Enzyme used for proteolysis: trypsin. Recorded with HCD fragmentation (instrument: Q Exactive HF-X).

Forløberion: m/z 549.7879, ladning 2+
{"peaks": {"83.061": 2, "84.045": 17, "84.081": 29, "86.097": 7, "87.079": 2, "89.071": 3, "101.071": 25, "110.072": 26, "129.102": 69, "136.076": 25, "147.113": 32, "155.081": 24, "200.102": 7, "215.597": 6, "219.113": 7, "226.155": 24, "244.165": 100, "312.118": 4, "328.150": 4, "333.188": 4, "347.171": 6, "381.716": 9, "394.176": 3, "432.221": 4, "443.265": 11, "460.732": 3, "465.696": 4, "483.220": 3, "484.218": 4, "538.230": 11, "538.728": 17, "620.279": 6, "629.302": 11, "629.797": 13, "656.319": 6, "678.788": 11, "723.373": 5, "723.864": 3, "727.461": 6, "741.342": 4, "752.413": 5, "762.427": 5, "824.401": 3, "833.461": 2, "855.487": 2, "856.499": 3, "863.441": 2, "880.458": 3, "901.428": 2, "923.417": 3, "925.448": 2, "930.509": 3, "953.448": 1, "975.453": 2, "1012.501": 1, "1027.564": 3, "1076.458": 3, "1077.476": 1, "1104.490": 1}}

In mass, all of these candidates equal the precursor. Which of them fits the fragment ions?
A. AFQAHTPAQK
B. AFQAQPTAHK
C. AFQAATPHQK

Choice A (AFQAHTPAQK). For the b and y ions, the match counts are 8 for A, 5 for B and 6 for C.

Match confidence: firm, 99%
Fragment annotation: 84.045 (immonium Q-17); 84.081 (immonium K-17); 101.071 (immonium Q); 110.072 (immonium H); 129.102 (y1-18); 147.113 (y1); 219.113 (b2); 347.171 (b3); 432.221 (y8-17^2); 443.265 (y4); 656.319 (b6); 752.413 (y7); 824.401 (b8); 863.441 (y8-17); 880.458 (y8)